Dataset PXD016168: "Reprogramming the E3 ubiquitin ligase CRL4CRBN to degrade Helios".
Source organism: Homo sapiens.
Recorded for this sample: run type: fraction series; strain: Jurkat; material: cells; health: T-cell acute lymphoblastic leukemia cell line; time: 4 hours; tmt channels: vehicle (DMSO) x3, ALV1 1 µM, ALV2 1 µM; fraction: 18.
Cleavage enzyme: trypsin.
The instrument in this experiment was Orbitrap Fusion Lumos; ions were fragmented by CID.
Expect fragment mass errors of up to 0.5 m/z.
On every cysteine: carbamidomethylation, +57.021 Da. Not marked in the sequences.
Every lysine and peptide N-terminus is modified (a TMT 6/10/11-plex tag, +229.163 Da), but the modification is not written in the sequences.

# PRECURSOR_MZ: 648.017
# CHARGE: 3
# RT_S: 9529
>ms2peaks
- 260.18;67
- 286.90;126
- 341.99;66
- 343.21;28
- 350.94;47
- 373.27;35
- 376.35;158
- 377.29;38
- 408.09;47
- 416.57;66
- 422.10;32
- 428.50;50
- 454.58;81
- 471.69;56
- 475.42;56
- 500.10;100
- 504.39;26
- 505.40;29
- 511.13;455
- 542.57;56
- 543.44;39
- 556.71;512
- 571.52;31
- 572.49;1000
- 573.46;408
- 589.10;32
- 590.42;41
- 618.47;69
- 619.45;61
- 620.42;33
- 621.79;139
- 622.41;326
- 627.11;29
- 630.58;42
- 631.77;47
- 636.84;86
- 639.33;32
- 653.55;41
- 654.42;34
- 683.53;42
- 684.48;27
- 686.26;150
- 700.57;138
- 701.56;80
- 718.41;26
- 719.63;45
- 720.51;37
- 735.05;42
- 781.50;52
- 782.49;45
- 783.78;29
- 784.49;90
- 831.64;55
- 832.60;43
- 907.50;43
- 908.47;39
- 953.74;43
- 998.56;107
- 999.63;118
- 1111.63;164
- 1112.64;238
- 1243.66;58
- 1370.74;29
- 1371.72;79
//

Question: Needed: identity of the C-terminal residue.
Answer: K, that is, lysine.

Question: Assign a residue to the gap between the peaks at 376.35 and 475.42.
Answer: The gap is 99.07, which matches valine (V), residue mass 99.07.

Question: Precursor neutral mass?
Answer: A neutral mass of 1941.029 Da follows from (m/z − 1.00728) × 3.

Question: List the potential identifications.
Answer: EFFQGCIMQPVK (confidence 0.99)

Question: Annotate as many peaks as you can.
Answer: y3++ 286.90, y4++ 350.94, y1 376.35, y1 M+1 377.29, y2 475.42, b6++ 500.10, b7++ 556.71, y3 572.49, y3 M+1 573.46, b8++ 621.79, b3 653.55, y4-NH3 683.53, b9++ 686.26, y4 700.57, y4 M+1 701.56, b4 781.50, y5 831.64, b6 998.56, b7 1111.63, b9 1370.74

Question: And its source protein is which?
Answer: Kinesin-like protein KIF20B (KIF20B, Q96Q89), residues 127 to 138.

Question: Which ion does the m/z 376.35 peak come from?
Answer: It is y1 at m/z 376.35: the last residue (K), charge 1+.

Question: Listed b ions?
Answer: b3, b4, b6, b7, b8 and b9.

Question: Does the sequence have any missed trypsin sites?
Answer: There are none.